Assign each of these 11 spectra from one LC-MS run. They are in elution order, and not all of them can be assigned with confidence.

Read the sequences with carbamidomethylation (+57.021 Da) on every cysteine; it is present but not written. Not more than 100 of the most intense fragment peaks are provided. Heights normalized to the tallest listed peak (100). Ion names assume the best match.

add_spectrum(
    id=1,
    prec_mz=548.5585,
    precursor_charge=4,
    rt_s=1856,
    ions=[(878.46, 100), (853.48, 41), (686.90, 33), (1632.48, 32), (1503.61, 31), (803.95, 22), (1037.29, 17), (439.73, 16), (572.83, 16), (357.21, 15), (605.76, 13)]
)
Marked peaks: 853.48 = y16^2, 686.90 = y13^2, 803.95 = y15^2, 357.21 = internal SVVA
Candidates, best first:
#1 TTPSVVAYTKSGDRLVGQIAK | uncertain

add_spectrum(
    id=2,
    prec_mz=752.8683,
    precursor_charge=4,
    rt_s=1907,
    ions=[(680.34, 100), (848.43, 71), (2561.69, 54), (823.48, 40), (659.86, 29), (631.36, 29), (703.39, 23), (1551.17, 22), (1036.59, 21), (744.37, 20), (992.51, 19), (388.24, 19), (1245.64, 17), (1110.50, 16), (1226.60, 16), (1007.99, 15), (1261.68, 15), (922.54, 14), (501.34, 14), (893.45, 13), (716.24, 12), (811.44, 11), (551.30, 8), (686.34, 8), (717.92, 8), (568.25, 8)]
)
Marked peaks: 680.34 = b7, 848.43 = b9, 823.48 = y8, 659.86 = y13^2, 631.36 = y12^2, 703.39 = y14^2, 1036.59 = y10, 1110.50 = b11, 1261.68 = y12, 922.54 = y9, 501.34 = y5, 551.30 = b6
Candidates, best first:
#1 VHLSGGEPAFDNYDTSGPQNVNAHIGLAK | probable
Mass error: +0.6 ppm | Matched intensity: 61%

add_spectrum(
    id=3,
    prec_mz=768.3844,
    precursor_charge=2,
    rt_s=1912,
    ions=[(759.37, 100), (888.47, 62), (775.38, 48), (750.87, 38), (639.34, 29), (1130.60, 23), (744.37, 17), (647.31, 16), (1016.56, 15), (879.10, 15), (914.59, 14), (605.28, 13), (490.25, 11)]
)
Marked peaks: 759.37 = precursor-H2O^2, 888.47 = y7, 775.38 = y6, 639.34 = y10^2, 1130.60 = y9, 1016.56 = y8
Candidates, best first:
#1 EEFNKIEQELEK | probable
Mass error: +1.8 ppm | Matched intensity: 69%

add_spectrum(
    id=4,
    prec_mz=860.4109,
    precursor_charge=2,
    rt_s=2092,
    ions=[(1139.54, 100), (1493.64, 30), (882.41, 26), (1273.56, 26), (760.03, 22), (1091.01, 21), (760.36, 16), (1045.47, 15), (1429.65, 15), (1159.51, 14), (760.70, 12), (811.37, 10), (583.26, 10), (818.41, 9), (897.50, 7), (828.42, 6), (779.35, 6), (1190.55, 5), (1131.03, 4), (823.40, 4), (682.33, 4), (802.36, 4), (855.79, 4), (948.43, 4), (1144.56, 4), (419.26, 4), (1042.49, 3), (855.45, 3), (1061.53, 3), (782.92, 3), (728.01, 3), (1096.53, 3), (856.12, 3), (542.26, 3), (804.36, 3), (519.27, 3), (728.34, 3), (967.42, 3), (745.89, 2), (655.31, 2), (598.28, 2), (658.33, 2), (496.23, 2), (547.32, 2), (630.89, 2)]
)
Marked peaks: 1493.64 = y13, 882.41 = y8, 1273.56 = y11, 1045.47 = y9, 1429.65 = y13-CH4SO, 1159.51 = y10, 811.37 = y7, 583.26 = y5, 818.41 = y8-CH4SO, 828.42 = precursor-CH4SO^2, 682.33 = y6, 658.33 = b6-NH3, 496.23 = y4
Candidates, best first:
#1 LLGYNNYAEVSMAM(ox)K | uncertain
#2 LLGYNNYAEVSM(ox)AMK | uncertain

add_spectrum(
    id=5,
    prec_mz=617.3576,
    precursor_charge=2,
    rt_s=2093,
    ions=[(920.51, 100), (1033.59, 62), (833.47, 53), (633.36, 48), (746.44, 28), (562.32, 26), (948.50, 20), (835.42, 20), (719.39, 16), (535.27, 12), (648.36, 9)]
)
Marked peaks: 920.51 = y10, 1033.59 = y11, 833.47 = y9, 633.36 = y7, 746.44 = y8, 562.32 = y6
Candidates, best first:
#1 VTLSSLASAVSAK | secure
Mass error: +2.5 ppm | Matched intensity: 80%

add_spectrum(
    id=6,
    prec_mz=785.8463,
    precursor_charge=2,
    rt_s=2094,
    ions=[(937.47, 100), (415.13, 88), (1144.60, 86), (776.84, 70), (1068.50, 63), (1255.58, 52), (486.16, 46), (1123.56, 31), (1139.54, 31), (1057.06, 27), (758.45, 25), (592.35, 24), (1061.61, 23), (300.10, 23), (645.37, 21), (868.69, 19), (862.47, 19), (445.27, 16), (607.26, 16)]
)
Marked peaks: 937.47 = y8, 415.13 = b4-NH3, 776.84 = precursor-H2O^2, 1068.50 = y9, 486.16 = b5-NH3, 1139.54 = y10, 592.35 = y5, 300.10 = b3-NH3, 445.27 = y4
Candidates, best first:
#1 QGMDAMSEEFNIAK | probable
Mass error: -1.5 ppm | Matched intensity: 59%

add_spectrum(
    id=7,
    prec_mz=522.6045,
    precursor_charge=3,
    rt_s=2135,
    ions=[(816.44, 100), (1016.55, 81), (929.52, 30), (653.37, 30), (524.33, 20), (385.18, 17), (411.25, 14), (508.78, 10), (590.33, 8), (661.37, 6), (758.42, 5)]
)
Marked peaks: 816.44 = y6, 1016.55 = y8, 929.52 = y7, 653.37 = y5, 524.33 = y4, 411.25 = y3, 508.78 = y8^2
Candidates, best first:
#1 SFSDISIYELHVR | secure
Mass error: +2.0 ppm | Matched intensity: 89%

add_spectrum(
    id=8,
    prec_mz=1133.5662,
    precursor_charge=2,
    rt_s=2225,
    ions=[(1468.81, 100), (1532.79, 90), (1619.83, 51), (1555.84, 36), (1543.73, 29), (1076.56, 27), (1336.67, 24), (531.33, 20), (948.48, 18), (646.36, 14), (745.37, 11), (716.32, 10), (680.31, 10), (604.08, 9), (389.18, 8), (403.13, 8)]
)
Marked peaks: 1532.79 = y14, 1619.83 = y15, 1555.84 = y15-CH4SO, 1076.56 = y10, 1336.67 = y12, 531.33 = y5, 716.32 = b7-H2O
Candidates, best first:
#1 LLM(ox)DGTSPVM(ox)LSTLEDGTVVR | probable
Mass error: -2.4 ppm | Matched intensity: 55%

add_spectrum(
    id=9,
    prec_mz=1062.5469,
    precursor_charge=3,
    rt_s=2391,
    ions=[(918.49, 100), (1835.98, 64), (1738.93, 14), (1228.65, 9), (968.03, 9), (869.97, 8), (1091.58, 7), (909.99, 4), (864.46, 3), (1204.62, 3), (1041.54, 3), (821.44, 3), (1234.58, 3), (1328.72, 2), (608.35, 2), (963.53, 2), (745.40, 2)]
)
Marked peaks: 918.49 = y17^2, 1835.98 = y17, 1738.93 = y16, 1228.65 = y10, 968.03 = y18^2, 869.97 = y16^2, 1091.58 = y9, 864.46 = y7, 821.44 = y15^2, 963.53 = y8
Candidates, best first:
#1 WGSTAFQNM(ox)LVVPPGSGIVHQVNLEYLGR | probable
Mass error: +1.9 ppm | Matched intensity: 92%

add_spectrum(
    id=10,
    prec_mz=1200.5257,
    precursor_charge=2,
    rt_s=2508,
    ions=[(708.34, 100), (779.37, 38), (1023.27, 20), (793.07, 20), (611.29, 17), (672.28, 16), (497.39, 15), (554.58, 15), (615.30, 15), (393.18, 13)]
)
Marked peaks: 708.34 = y6, 779.37 = y7, 611.29 = y5, 393.18 = y3
Candidates, best first:
#1 QYNLDNMM(ox)DGFYIAPAFMDK | outside chance
#2 QYNLDNM(ox)MDGFYIAPAFMDK | outside chance

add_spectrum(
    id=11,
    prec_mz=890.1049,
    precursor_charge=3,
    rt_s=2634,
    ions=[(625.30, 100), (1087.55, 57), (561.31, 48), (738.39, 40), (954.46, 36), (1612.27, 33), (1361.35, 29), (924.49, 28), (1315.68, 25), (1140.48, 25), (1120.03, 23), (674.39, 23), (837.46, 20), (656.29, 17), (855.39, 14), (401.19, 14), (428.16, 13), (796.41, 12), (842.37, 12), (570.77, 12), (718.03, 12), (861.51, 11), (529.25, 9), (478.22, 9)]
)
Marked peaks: 625.30 = y5, 1087.55 = y9, 561.31 = y5-CH4SO, 738.39 = y6, 924.49 = y8, 674.39 = y6-CH4SO, 837.46 = y7, 656.29 = internal PSNEEV
Candidates, best first:
#1 DVWPSNEEVAQVVQYSVLPSM(ox)FK | uncertain

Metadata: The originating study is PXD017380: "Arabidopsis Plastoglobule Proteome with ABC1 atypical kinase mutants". Sample source (organism): Arabidopsis thaliana. The sample: strain: Col-0; time: 2.5 weeks growth; medium: soil, 16 hour photoperiod. Protein cleavage by trypsin. Analysis was carried out on Q Exactive.